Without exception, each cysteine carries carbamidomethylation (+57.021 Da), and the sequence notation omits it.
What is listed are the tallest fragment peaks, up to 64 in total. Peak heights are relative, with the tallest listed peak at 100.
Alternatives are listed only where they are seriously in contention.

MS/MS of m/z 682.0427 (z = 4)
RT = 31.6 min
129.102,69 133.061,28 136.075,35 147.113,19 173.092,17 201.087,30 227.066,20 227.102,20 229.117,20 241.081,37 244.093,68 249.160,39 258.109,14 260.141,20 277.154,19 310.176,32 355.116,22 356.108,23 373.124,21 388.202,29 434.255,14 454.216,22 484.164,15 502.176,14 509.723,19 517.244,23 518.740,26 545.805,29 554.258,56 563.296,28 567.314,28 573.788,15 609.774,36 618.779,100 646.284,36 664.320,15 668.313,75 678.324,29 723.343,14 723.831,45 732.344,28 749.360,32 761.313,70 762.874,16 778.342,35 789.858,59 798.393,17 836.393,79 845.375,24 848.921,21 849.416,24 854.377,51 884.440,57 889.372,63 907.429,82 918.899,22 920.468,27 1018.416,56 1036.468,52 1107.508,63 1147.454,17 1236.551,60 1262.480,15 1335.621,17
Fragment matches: [(129.10, "y1-H2O"), (147.11, "y1"), (173.09, "internal-EA-CO"), (201.09, "internal-EA"), (229.12, "internal-VE"), (244.09, "internal-DQ"), (258.11, "internal-QE"), (260.14, "b2"), (388.20, "b3"), (434.26, "y3"), (454.22, "y8 2+"), (502.18, "internal-QEED"), (517.24, "b4"), (518.74, "y9 2+"), (554.26, "y10 2+"), (563.30, "y4"), (609.77, "y11-H2O 2+"), (618.78, "y11 2+"), (646.28, "b5"), (668.31, "y12 2+"), (678.32, "y5"), (723.34, "y13-H2O 2+"), (723.83, "y13-NH3 2+"), (732.34, "y13 2+"), (749.36, "y6"), (761.31, "b6"), (789.86, "y14 2+"), (836.39, "y7"), (845.38, "y15-H2O 2+"), (854.38, "y15 2+"), (889.37, "b7"), (907.43, "y8"), (918.90, "y16 2+"), (1018.42, "b8"), (1036.47, "y9"), (1107.51, "y10"), (1147.45, "b9"), (1236.55, "y11"), (1262.48, "b10"), (1335.62, "y12")]
Candidate sequences:
- KMQEEDQEEDQVEAEASADEMRK (0.99)
Formula: C107H173N31O48S2
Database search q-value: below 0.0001
From protein: Calcium/calmodulin-dependent protein kinase type IV (Camk4, P08414)
Observed mass: 2724.142 Da
Order taken from the database: K1-M2, M21-R22

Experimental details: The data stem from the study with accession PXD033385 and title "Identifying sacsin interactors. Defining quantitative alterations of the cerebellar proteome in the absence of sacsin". The study's record names Homo sapiens and Mus musculus. Recorded for this sample: strain: C57BL/6; material: cerebellum; genotype: wild type; extract: whole tissue lysate (8 M urea); method: Orbitrap Exploris 480. Peptides were produced with trypsin as the protease. The spectra were recorded with HCD fragmentation.